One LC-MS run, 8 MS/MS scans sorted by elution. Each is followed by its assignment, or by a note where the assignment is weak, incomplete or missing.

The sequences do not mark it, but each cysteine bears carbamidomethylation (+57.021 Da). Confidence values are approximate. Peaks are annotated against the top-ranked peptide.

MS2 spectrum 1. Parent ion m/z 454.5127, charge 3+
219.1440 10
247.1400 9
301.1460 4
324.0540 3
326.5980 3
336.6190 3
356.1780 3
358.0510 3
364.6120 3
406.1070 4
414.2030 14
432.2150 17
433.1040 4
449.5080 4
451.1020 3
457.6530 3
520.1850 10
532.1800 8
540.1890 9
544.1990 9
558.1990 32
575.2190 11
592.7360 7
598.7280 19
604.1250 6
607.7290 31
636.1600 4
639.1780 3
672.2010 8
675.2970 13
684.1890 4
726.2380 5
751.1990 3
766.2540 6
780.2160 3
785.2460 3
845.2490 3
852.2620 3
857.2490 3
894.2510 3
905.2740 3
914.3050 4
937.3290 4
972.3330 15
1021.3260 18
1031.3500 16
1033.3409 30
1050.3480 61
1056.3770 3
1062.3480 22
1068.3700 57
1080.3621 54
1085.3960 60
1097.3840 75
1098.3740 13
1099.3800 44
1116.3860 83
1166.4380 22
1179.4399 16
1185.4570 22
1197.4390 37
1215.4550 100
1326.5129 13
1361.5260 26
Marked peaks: none made
Call: unknown

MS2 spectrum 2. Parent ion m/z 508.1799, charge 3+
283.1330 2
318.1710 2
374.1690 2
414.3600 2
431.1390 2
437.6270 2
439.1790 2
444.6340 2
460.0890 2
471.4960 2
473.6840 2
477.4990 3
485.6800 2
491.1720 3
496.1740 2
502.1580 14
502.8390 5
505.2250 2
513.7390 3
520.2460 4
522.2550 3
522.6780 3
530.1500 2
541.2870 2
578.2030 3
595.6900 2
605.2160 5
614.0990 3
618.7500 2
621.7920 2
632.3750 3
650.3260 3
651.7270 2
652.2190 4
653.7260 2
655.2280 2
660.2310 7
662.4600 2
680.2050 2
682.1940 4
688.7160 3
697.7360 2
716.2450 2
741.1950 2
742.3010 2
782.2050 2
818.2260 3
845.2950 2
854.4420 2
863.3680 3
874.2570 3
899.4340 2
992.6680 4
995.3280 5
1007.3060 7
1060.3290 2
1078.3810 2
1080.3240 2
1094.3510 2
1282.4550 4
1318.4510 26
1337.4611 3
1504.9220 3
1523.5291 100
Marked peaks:
m/z 318.1710: y(3)
m/z 444.6340: b(7) 2+
m/z 520.2460: y(5)
m/z 660.2310: y(11)-NH3 2+
m/z 680.2050: b(12)-NH3 2+
m/z 688.7160: b(12) 2+
m/z 741.1950: b(6)
m/z 1078.3810: y(9)
m/z 1318.4510: y(11)-H2O
Call: GEEEDKFDAMGNK plus an iron(III) ion in place of three protons (+52.911 Da), site not determined (prob. 90%)
Protein: Elongation factor 3 (PDIGIT_LOCUS7130, A0A9W4UFS0)

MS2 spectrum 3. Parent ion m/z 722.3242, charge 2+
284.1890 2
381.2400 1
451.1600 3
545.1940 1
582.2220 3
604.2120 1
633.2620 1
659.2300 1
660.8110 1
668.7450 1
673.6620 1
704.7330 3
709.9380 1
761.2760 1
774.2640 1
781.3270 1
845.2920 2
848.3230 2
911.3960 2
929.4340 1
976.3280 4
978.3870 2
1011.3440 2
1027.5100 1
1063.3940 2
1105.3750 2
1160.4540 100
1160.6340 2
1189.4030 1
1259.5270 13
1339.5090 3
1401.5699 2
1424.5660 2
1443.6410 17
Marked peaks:
m/z 284.1890: b(3)
m/z 381.2400: b(4)
m/z 761.2760: y(7)
m/z 848.3230: y(8)
m/z 1063.3940: y(11)
m/z 1160.4540: y(12)
m/z 1259.5270: y(13)
m/z 1443.6410: p
Call: AIVPSGASTGSHEAC (prob. 85%)
PTMs: only the fixed ones
Chemical formula: C58H94N18O23S
Calculated mass: 1442.6460 Da
Protein: Enolase (PDIGIT_LOCUS14994, A0A9W4XRQ3)
Peptide ends: one end was not made by the enzyme

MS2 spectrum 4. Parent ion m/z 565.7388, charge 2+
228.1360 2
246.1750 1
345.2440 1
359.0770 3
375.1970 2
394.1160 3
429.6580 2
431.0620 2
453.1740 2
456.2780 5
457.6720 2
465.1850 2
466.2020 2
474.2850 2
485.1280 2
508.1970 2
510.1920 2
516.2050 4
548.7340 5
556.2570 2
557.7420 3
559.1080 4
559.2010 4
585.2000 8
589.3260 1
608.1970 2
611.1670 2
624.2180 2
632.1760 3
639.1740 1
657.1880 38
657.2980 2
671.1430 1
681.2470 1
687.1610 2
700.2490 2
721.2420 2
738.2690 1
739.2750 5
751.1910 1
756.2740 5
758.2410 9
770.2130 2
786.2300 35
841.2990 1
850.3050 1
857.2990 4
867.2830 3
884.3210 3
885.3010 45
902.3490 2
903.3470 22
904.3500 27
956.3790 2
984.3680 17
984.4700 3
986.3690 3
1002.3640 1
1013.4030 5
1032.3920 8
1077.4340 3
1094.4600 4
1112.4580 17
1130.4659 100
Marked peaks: none made
Call: no reliable match

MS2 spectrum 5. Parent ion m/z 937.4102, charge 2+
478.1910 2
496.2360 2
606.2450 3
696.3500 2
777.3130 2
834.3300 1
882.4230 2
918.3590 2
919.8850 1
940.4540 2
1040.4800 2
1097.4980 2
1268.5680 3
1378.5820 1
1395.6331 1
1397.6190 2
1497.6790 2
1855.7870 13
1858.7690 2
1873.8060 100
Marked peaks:
m/z 478.1910: b(5)
m/z 496.2360: y(4)
m/z 606.2450: b(6)
m/z 696.3500: y(6)
m/z 777.3130: b(8)
m/z 834.3300: b(9)
m/z 882.4230: y(8)
m/z 918.3590: b(10)-NH3
m/z 1040.4800: y(10)
m/z 1097.4980: y(11)
m/z 1268.5680: y(13)
m/z 1378.5820: b(15)
m/z 1497.6790: y(15)
m/z 1873.8060: p
Call: GGDFTQGNGTGGESIYGEK (prob. 90%)
PTMs: none
Chemical formula: C78H116N22O32
Calculated mass: 1872.8126 Da
Protein: peptidylprolyl isomerase (PDIGIT_LOCUS15619, A0A9W4XZF4)
Peptide ends: one end was not made by the enzyme

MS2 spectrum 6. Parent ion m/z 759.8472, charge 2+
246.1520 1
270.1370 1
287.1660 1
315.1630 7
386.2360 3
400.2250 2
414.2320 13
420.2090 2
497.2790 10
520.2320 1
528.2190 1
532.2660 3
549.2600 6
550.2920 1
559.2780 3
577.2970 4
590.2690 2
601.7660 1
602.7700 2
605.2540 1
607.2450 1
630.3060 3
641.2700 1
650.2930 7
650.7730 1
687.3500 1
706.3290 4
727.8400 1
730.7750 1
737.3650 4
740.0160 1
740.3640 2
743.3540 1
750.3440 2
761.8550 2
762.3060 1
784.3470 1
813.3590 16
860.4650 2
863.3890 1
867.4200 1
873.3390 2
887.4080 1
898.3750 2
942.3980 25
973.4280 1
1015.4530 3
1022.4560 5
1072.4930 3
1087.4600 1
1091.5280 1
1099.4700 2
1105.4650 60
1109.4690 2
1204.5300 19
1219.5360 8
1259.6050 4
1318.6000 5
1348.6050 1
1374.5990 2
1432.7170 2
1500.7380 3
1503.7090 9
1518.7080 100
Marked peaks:
m/z 315.1630: b(4)
m/z 386.2360: a(5)
m/z 414.2320: b(5)
m/z 420.2090: y(4)
m/z 559.2780: b(6)-H2O
m/z 577.2970: b(6)
m/z 602.7700: y(10) 2+
m/z 650.2930: y(6)
m/z 706.3290: b(7)
m/z 813.3590: y(7)
m/z 942.3980: y(8)
m/z 1087.4600: y(9)-H2O
m/z 1105.4650: y(9)
m/z 1204.5300: y(10)
Call: SGGLVYEYTEEGSK (prob. 99%)
PTMs: none
Chemical formula: C66H99N15O26
Calculated mass: 1517.6886 Da
Protein: 1,3-beta-glucanosyltransferase (PDIGIT_LOCUS5878, A0A9W4UDD3)
Peptide ends: one end was not made by the enzyme

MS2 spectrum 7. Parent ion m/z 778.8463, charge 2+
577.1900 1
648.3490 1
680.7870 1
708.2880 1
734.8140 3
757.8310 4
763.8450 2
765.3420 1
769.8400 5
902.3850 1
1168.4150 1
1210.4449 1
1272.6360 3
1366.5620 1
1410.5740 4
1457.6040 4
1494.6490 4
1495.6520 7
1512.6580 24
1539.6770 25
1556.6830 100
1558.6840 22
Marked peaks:
m/z 648.3490: y(6)
m/z 680.7870: y(12) 2+
m/z 769.8400: p-H2O 2+
m/z 1410.5740: b(13)
m/z 1457.6040: y(13)
m/z 1556.6830: p
Call: VPQMAESITEGTLK, carrying an iron(III) ion in place of three protons (+52.911 Da) at an undetermined site (prob. 40%)

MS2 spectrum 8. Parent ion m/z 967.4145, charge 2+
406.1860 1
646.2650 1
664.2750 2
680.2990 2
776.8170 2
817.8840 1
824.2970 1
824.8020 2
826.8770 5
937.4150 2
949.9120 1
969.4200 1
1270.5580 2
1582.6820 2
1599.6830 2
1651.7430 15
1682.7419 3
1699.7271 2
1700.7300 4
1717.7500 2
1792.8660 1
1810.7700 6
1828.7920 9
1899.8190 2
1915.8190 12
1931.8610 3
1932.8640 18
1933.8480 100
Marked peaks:
m/z 406.1860: y(4)
m/z 646.2650: y(6)-H2O
m/z 664.2750: y(6)
m/z 680.2990: b(7)
m/z 1270.5580: b(12)
m/z 1599.6830: b(15)
m/z 1682.7419: b(16)-H2O
m/z 1700.7300: b(16)
m/z 1810.7700: b(17)-H2O
m/z 1828.7920: b(17)
Call: GHTPSEAFNETVEEATQS (prob. 90%)
PTMs: none
Chemical formula: C80H120N22O34
Calculated mass: 1932.8337 Da
Protein: Ketol-acid reductoisomerase, mitochondrial (PDIGIT_LOCUS3284, A0A9W4XM89)
Peptide ends: one end was not made by the enzyme

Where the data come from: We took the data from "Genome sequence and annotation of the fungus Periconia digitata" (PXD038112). The biological material was derived from Periconia digitata. Sample details: strain: Y3 (CNCM I-4278); material: mycelium. enzyme=trypsin. Instrument = timsTOF Pro.